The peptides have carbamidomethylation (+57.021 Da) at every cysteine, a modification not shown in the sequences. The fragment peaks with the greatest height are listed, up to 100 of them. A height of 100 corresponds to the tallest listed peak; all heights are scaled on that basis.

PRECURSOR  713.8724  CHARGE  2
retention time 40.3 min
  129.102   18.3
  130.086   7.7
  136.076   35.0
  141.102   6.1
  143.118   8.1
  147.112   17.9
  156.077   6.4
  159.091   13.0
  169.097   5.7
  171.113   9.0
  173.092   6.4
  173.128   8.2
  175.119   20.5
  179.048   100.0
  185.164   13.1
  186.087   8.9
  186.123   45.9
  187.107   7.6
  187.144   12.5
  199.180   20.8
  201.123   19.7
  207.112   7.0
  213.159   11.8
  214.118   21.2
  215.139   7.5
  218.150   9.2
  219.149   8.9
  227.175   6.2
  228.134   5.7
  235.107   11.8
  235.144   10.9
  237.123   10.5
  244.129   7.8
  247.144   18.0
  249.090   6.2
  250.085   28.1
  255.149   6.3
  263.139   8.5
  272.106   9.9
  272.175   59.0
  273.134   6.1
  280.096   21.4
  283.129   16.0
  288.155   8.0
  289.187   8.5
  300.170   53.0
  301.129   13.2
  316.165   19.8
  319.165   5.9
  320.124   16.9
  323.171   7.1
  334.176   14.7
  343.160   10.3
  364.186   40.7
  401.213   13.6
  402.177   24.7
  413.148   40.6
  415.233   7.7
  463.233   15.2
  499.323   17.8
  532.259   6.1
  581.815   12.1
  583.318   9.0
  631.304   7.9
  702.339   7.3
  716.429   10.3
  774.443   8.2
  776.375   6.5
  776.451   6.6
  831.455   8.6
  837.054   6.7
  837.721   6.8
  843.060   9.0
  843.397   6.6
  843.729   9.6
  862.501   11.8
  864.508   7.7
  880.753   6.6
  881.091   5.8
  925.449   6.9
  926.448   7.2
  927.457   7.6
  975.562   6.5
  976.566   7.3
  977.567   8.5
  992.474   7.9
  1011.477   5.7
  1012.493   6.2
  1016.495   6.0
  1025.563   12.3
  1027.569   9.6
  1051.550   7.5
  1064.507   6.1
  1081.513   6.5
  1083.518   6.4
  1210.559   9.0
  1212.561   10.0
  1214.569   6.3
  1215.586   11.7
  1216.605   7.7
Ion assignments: 147.112 (y1), 218.150 (y2), 289.187 (y3), 499.323 (y5), 862.501 (y8), 1025.563 (y9), 581.815 (y10++), 402.177 (b3), 129.102 (y1-H2O), 130.086 (y1-NH3), 201.123 (y2-NH3), 237.123 (a2), 136.076 (immonium Y)
First choice: TYHYYSLPLAAK, good
Chemical formula: C69H99N15O18 | Error: +0.7 ppm | Matched intensity: 16% | From protein: Aconitate hydratase A (acnA, P25516) | Residues: 19-30 | Taxon: Escherichia coli | Measured neutral mass: 1425.730 Da | Order taken from the database: T1-Y2, Y5-L7, P8-L9

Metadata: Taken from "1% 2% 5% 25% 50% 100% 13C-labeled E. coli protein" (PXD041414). The sample derives from Escherichia coli. Conditions of this sample: material: cells; medium: M9 minimal medium with glucose; extract: TCA-acetone protein extract, FASP tryptic digest; treatment: 13C-glucose labelling; dose: 5% 13C atom abundance. The peptides come from proteins digested with trypsin. Acquisition: HCD on Orbitrap Fusion.